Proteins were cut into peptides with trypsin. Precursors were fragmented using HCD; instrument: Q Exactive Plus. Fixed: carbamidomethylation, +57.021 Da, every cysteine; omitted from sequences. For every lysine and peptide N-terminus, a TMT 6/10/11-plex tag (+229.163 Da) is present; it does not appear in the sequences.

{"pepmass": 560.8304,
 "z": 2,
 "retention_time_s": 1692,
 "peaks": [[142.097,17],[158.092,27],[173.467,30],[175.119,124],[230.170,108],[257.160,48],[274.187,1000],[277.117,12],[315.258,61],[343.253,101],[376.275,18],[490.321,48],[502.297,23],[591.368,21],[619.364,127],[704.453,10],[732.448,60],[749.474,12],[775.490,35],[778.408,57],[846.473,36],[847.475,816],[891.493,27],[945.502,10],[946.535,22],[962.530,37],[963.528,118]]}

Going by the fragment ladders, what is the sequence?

From precursor m/z 560.8304 and charge 2+, the neutral mass comes to 1119.646 Da.

y ladder from the C-terminus, baseline water + proton = 19.018:
y1 175.119: +156.101 = R
y2 274.187: +99.068 = V
y4 502.297: +228.110 = a gap that could be D + L/I, or E + V, or M + P
y6 778.408: +276.111 = a gap that could be E + F
The last y ion falls 342.25 short of MH+, which corresponds to L/I with the terminal +229.16

b ladder as read from the N-terminus, with a proton (1.007) as the base:
b1 343.253: +342.246 = L/I with the terminal +229.16
b2 490.321: +147.068 = F
b3 619.364: +129.043 = E
b4 732.448: +113.084 = L/I
b5 847.475: +115.027 = D
b6 946.535: +99.060 = V
Delta (MH+ - H2O - last b): 156.11 = R

The peptide comes out as IFELDVR, calculated mass 1119.649 Da. The steps do not tell L from I, so the letters chosen there are not shown by the ladders.

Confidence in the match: almost certain, 99%
Assignments: {"y1": 175.119, "y2": 274.187, "y4": 502.297, "y6": 778.408, "b1": 343.253, "b2": 490.321, "b3": 619.364, "b4": 732.448, "b5": 847.475, "b6": 946.535, "y1-NH3": 158.092, "y2-NH3": 257.160, "a1": 315.258, "a3": 591.368, "a4": 704.453, "int. FE": 277.117, "whole tag": 230.170}